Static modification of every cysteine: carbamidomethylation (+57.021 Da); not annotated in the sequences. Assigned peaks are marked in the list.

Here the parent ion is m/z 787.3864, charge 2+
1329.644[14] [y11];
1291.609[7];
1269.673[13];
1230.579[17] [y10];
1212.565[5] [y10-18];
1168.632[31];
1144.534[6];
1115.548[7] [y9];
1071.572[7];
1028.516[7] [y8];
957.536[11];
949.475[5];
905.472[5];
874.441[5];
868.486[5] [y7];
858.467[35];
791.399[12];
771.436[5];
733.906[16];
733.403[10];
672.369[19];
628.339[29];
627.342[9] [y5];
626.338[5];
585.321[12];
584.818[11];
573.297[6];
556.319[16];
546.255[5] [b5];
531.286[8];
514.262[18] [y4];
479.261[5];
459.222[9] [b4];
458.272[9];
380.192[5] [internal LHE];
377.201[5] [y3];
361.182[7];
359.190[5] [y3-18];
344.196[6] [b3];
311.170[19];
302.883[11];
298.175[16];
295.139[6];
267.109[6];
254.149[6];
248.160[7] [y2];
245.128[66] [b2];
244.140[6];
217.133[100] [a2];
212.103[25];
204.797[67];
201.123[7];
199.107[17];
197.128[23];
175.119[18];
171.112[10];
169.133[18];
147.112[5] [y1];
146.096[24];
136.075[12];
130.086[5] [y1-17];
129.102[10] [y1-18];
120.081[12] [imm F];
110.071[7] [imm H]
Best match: [Delta:H(2)C(2)]-AFVDSCLQLHETK
Confidence: 0.80
Precursor neutral mass: 1572.758 Da

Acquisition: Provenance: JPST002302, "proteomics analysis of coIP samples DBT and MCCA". The specimen is from Mus musculus. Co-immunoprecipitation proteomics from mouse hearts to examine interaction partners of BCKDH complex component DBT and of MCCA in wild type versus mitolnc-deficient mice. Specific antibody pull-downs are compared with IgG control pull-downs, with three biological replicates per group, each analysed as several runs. Experimental condition: genotype: wild type; treatment: IgG control pull-down. Enzyme: trypsin. Spectra from Q Exactive, fragmentation method HCD.